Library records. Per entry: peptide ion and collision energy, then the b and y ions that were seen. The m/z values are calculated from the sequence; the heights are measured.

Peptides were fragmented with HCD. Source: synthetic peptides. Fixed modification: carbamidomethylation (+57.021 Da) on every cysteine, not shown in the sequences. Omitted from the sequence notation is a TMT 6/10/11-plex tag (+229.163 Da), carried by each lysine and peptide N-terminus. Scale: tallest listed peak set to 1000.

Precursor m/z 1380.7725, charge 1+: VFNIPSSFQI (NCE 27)
329.239	70 (b1)
476.307	50 (b2)
590.350	290 (b3)
678.346	300 (y6)
703.434	1000 (b4)
791.430	30 (y7)
887.519	60 (b6)
974.551	100 (b7)
1052.541	40 (y9)
1121.619	130 (b8)
1249.678	120 (b9)

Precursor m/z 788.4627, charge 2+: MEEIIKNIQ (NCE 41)
147.076	40 (y1)
260.160	10 (y2)
361.211	200 (b1)
490.253	310 (b2)
601.865	220 (b6++)
619.296	1000 (b3)
658.886	400 (b7++)
715.428	70 (b8++)
731.461	210 (y4)
732.380	710 (b4)
844.545	120 (y5)
845.464	360 (b5)
957.629	60 (y6)
1086.672	40 (y7)
1215.715	40 (y8)

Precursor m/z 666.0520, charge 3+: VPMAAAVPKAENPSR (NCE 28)
175.119	140 (y1)
329.239	640 (b1)
359.204	60 (y3)
473.247	100 (y4)
557.332	40 (b3)
564.322	350 (y8++)
613.856	80 (y9++)
628.369	100 (b4)
649.375	60 (y10++)
662.415	30 (b9++)
673.326	40 (y6)
684.893	50 (y11++)
697.933	20 (b10++)
699.406	110 (b5)
720.412	90 (y12++)
762.455	80 (b11++)
770.443	210 (b6)
785.932	70 (y13++)
819.476	80 (b12++)
834.459	1000 (y14++)
869.512	90 (b7)
911.518	80 (b14++)
1030.584	30 (y7)
1127.637	380 (y8)
1226.705	50 (y9)
1297.743	40 (y10)
1368.780	20 (y11)
1439.817	40 (y12)
1667.910	20 (y14)

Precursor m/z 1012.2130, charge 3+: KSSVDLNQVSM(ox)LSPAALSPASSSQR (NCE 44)
175.119	170 (y1)
294.218	30 (b1++)
303.178	30 (y2)
337.734	30 (b2++)
381.250	110 (b3++)
390.210	30 (y3)
430.784	50 (b4++)
477.242	40 (y4)
488.297	1000 (b5++)
544.839	120 (b6++)
564.274	30 (y5)
587.428	110 (b1)
601.861	280 (b7++)
635.311	40 (y6)
665.890	190 (b8++)
674.460	40 (b2)
732.363	190 (y7)
758.940	30 (b10++)
761.492	80 (b3)
819.396	110 (y8)
860.561	50 (b4)
932.480	50 (y9)
975.588	310 (b5)
1003.517	50 (y10)
1074.554	30 (y11)
1088.672	40 (b6)
1171.607	170 (y12)
1202.714	140 (b7)
1258.639	60 (y13)
1330.773	30 (b8)
1371.723	30 (y14)
1429.842	20 (b9)

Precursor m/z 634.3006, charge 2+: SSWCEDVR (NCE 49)
175.119	610 (y1)
274.187	1000 (y2)
317.202	140 (b1)
389.214	20 (y3)
404.234	200 (b2)
590.314	70 (b3)
678.288	10 (y5)
750.344	40 (b4)
879.387	20 (b5)
994.414	40 (b6)